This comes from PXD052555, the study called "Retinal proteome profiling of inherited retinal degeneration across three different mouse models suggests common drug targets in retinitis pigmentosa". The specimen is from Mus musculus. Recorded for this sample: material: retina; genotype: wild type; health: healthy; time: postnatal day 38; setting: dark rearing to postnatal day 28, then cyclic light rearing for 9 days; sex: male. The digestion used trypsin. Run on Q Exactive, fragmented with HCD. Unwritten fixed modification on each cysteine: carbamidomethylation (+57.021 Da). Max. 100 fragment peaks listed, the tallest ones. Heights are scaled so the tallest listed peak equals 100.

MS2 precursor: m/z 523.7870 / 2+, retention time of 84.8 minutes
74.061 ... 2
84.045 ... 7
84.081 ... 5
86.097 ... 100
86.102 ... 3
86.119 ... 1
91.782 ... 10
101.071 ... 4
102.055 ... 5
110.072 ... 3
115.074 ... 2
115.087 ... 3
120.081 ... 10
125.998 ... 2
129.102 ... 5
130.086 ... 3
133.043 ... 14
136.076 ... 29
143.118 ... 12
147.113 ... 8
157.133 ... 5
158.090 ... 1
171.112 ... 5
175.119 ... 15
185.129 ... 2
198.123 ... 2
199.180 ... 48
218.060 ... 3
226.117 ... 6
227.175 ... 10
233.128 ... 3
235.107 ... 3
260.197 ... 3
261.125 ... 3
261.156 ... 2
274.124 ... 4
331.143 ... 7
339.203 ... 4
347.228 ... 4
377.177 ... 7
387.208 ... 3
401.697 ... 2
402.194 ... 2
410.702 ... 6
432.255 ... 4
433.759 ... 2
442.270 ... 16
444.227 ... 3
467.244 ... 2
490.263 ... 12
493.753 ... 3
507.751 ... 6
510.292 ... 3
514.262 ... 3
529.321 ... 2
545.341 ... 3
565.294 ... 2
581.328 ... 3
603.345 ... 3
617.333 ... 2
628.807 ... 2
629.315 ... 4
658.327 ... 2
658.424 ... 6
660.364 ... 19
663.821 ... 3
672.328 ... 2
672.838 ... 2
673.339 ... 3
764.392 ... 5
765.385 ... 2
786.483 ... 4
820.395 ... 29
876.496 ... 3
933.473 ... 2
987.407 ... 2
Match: LLCGLLSDR
Confidence in the match: 99%
PTMs: only the fixed ones
Molecular formula: C44H79N13O14S
Precursor mass error: +0.4 ppm
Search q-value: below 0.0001
Taxon: Mus musculus
Fragment annotation:
mz,ion
86.097,immonium L/I
133.043,immonium C(cam)
143.118,internal-GL-CO
158.090,y1-NH3
171.112,internal-GL
175.119,y1
199.180,a2
218.060,internal-CG
227.175,b2
274.124,internal-LC
331.143,internal-LCG
377.177,y3
387.208,b3
401.697,y7-H2O^2
410.702,y7^2
444.227,b4
467.244,y8^2
490.263,y4
603.345,y5
660.364,y6
820.395,y7
933.473,y8
Likely co-fragmented peptide: ERIDTRNELESYAYSLK (4+, m/z 522.51): y1 147.113, y2 260.197, y3 347.228, y4 510.292, b4 514.262, y5 581.328